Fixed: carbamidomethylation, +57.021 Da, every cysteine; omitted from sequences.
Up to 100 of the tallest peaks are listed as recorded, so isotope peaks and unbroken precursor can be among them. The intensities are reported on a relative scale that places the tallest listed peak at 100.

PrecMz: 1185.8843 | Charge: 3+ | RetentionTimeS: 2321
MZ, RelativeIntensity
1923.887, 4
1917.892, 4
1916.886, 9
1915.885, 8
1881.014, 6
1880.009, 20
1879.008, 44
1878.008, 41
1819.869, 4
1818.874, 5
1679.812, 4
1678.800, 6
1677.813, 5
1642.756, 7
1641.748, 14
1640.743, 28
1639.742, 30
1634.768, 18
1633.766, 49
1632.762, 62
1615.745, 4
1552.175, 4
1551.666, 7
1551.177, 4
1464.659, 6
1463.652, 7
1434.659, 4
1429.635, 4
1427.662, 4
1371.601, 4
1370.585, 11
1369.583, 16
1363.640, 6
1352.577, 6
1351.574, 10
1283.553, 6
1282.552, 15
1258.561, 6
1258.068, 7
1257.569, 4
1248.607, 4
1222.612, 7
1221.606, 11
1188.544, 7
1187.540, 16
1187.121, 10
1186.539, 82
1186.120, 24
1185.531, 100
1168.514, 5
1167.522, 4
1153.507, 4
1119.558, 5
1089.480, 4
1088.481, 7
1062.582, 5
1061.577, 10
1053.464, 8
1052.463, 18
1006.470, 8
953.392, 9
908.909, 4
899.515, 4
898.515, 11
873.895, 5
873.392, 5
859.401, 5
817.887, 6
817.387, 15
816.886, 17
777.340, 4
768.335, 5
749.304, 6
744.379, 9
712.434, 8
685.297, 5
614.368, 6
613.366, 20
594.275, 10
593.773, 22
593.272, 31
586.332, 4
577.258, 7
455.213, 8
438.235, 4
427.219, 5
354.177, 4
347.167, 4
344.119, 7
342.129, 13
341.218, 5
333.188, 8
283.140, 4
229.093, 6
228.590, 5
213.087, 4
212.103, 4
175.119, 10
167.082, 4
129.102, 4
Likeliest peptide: SDVEHEQQVTESPSLASVPTADELFDFHIGDR (prob. 99%)
Chemical formula: C153H231N41O57
Share of listed intensity explained: 32%
Bonds covered: 17 of 31
Precursor neutral mass: 3554.631 Da
Residues whose order the peaks leave open: S1-Q8, P13-S14, L15-A16, S17-V18, P19-T20, F27-I29, G30-D31
Fragment assignments:
y1: 175.12
y3: 347.17
b10++: 577.26
b12++: 685.30
y6: 744.38
b14-H2O++: 768.34
b14++: 777.34
y14++: 816.89
y14++ isotope: 817.39
y14++ 2nd isotope: 817.89
y7: 859.40
b8: 953.39
y8: 1006.47
b9: 1052.46
b9 isotope: 1053.46
y9: 1119.56
b10: 1153.51
y10: 1248.61
b11: 1282.55
b11 isotope: 1283.55
b12-H2O: 1351.57
b12-H2O isotope: 1352.58
y11: 1363.64
b12: 1369.58
b12 isotope: 1370.59
b12 2nd isotope: 1371.60
y12: 1434.66
y14-NH3: 1615.75
y14: 1632.76
y14 isotope: 1633.77
y14 2nd isotope: 1634.77
y16: 1818.87
y16 isotope: 1819.87
b18: 1923.89

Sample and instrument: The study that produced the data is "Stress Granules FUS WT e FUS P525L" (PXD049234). Sampled organism(s): Homo sapiens. Sample details: material: stress granule immunoprecipitate; genotype: FUS P525L; treatment: anti-GFP pull-down (GFP-G3BP1); stress: sodium arsenite 0.5 mM. The peptides come from proteins digested with trypsin. Fragmentation: HCD; instrument: Orbitrap Exploris 480.